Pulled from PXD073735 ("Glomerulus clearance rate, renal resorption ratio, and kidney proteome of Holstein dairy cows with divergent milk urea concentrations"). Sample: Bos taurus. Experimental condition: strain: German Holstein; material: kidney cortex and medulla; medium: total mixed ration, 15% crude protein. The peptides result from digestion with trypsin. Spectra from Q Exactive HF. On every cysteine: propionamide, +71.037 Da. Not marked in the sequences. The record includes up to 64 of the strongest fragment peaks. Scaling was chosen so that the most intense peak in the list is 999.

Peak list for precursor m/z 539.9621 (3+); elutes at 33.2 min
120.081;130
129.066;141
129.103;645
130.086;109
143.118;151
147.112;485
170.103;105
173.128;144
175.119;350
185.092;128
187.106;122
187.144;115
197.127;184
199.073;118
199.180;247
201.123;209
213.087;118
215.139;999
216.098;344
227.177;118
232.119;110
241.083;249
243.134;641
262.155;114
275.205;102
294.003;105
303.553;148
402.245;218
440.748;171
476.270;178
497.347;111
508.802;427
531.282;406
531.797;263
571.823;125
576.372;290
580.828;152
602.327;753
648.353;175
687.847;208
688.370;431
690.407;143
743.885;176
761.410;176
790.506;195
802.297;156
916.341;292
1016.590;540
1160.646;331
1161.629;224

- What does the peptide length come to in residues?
  Residues: 15.

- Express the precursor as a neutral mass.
  Take the m/z, subtract 1.00728, multiply what remains by 3, and you get 1616.864 Da.

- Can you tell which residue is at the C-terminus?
  Lysine, symbol K.

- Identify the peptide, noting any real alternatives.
  LESQGSPETLTSLKK (99%)

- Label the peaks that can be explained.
  y1 147.112; y2 275.205; y5 576.372; y7 790.506; y9 1016.590; y9^2 508.802; y11 1160.646; y11^2 580.828; y13^2 688.370; b2 243.134; y1-18 129.103; y1-17 130.086; y11-18^2 571.823; y14-18^2 743.885; a2 215.139